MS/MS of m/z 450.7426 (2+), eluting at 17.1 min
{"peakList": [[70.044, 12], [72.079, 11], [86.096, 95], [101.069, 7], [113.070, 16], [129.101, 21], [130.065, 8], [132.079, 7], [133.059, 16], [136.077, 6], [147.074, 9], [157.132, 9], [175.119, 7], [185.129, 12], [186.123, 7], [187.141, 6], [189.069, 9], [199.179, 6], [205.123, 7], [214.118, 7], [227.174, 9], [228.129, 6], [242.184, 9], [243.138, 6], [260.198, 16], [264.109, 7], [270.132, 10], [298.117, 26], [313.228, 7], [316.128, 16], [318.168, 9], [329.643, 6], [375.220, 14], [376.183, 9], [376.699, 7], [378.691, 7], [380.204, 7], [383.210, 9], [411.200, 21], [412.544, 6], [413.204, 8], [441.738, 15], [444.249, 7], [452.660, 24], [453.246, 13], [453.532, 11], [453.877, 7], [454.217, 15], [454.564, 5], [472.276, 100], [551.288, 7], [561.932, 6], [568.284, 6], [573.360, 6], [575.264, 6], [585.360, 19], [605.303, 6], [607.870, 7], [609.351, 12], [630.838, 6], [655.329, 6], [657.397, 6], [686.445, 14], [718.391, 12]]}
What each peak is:
- imm(L/I), 86.096
- y1-H2O+, 129.101
- y4-NH3++, 228.129
- y2-H2O+, 242.184
- y2+, 260.198
- b2-H2O+, 298.117
- b2+, 316.128
- y3+, 375.220
- b3-H2O+, 411.200
- parent-H2O++, 441.738
- y4+, 472.276
- y5+, 585.360
Putative peptide: EWLPDIK
How sure: likely, 75%
Could also be: EWLPDLK, long shot, 20%
The sequence fits with Ile and with Leu.

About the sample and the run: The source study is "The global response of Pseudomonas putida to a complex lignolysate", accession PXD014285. This sample is of Pseudomonas putida KT2440 origin. Proteolytic enzyme: trypsin. Mass spectrometer: 6550 iFunnel Q-TOF LC/MS.